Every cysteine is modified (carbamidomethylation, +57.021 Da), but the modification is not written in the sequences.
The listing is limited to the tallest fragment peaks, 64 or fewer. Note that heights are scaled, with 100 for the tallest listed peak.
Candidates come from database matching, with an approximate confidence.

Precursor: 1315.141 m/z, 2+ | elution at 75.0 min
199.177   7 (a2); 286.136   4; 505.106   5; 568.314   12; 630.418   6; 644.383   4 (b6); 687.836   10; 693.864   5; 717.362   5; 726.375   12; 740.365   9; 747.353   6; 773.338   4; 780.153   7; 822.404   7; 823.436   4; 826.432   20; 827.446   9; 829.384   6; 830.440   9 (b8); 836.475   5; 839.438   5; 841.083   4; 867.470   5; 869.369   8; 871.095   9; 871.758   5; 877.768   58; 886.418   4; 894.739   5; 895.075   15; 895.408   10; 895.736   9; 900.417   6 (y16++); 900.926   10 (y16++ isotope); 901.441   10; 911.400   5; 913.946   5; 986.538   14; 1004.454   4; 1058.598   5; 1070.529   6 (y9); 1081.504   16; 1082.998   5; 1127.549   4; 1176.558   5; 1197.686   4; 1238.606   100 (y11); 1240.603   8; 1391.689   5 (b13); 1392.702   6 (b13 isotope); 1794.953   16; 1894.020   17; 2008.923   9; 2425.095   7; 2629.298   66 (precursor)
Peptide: IINFGVGEPDFTTPAGEINYAFEK
Confidence: uncertain, 60%
Other possibilities: none found
Precursor neutral mass: 2628.267 Da

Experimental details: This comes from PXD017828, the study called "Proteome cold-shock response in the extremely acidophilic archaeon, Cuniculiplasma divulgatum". This one is from Cuniculiplasma divulgatum. Recorded for this sample: strain: S5 (JCM 30642T); material: cells; medium: modified DSMZ medium 88. Digested with trypsin.